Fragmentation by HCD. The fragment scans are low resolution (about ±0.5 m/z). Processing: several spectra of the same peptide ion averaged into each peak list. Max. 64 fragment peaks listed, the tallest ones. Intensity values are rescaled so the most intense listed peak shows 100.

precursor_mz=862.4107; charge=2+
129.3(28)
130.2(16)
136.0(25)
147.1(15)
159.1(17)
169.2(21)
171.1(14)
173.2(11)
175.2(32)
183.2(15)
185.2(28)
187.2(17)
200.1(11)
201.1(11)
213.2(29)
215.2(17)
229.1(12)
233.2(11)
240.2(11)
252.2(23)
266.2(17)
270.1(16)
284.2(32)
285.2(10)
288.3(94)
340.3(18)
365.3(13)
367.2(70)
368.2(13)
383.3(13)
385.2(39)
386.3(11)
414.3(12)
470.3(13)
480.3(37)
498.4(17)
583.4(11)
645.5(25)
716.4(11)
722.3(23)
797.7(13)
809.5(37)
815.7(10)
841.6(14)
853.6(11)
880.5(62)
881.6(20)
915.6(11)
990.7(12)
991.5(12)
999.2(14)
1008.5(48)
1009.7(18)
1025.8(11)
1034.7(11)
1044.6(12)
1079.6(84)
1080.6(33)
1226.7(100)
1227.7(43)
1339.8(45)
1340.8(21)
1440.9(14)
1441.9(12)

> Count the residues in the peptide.
A total of 16 residues.

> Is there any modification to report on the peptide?
No modifications to list.

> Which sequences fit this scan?
DPATLFAQASGMMDLR [almost certain]

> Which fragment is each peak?
y1 at 175.2, a2 at 185.2, b2 at 213.2, b3-H2O at 266.2, b3 at 284.2, y2 at 288.3, b4-H2O at 367.2, b4-H2O isotope at 368.2, b4 at 385.2, a5 at 470.3, b5-H2O at 480.3, b5 at 498.4, b6 at 645.5, b7 at 716.4, y6 at 722.3, y7 at 809.5, parent-H2O++ at 853.6, y8 at 880.5, y8 isotope at 881.6, b9 at 915.6, y9-NH3 at 991.5, y9 at 1008.5, y9 isotope at 1009.7, y10 at 1079.6, y10 isotope at 1080.6, y11 at 1226.7, y11 isotope at 1227.7, y12 at 1339.8, y12 isotope at 1340.8, y13 at 1440.9, y13 isotope at 1441.9

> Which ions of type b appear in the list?
b2, b3, b4, b5, b6, b7 and b9.

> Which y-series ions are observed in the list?
y1, y2, y6, y7, y8, y9, y10, y11, y12 and y13.